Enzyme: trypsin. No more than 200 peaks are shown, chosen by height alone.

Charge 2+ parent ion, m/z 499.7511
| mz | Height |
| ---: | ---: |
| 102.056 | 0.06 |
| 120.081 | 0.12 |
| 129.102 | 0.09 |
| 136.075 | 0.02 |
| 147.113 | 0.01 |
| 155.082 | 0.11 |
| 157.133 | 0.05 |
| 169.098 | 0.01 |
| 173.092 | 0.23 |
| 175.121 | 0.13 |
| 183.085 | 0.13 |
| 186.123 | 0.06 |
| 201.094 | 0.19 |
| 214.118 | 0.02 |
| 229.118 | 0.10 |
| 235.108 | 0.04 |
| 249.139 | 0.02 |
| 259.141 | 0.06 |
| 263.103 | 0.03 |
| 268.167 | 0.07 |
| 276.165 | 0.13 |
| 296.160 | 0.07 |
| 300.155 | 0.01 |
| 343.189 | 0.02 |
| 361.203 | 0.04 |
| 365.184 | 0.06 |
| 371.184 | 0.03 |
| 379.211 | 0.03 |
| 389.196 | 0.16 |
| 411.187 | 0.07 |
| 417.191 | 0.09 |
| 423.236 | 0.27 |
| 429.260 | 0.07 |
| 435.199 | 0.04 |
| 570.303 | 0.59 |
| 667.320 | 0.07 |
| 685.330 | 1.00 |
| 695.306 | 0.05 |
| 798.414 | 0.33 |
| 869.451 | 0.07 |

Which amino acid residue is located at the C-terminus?
R = arginine.

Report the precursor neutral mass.
997.488 Da, where the mass equals 2 times (m/z − 1.00728).

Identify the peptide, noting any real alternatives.
EAIDFFTR
Est. probability: 99%

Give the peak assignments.
| m/z | ion |
|---|---|
| 102.056 | a1 |
| 120.081 | imm. F |
| 173.092 | a2 |
| 175.121 | y1 |
| 229.118 | internal-ID |
| 235.108 | internal-DF-CO |
| 259.141 | y2-NH3 |
| 263.103 | internal-DF |
| 276.165 | y2 |
| 296.160 | b3-H2O |
| 300.155 | internal-AID |
| 411.187 | b4-H2O |
| 423.236 | y3 |
| 570.303 | y4 |
| 667.320 | y5-H2O |
| 685.330 | y5 |
| 798.414 | y6 |
| 869.451 | y7 |

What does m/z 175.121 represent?
The peak at m/z 175.121 is the ion y1, which here means the last residue (R), charge 1+.

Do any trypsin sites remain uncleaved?
There are none.